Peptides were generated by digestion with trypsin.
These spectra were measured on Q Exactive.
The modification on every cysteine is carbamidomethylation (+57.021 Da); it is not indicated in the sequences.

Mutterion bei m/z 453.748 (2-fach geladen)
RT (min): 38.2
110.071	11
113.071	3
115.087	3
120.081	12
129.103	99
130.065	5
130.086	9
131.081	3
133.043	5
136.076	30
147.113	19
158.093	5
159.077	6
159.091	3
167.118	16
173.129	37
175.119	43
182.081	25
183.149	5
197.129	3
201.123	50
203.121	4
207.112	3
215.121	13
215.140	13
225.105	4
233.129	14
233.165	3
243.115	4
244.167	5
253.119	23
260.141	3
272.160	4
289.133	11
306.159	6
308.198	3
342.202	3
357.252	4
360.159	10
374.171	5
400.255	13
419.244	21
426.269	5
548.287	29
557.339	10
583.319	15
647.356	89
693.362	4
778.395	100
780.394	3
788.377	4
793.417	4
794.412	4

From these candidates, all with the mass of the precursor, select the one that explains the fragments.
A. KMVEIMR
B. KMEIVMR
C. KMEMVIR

Choose A, KMVEIMR.

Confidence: firm, 99%
Explained peaks: 778.395 (y(6)+), 647.356 (y(5)+), 175.119 (y(1)+), 548.287 (y(4)+), 419.244 (y(3)+), 289.133 (y(2)-NH3+), 360.159 (MVE internal), 306.159 (y(2)+), 158.093 (y(1)-NH3+), 243.115 (b(2)-NH3+), 260.141 (b(2)+), 342.202 (VEI internal)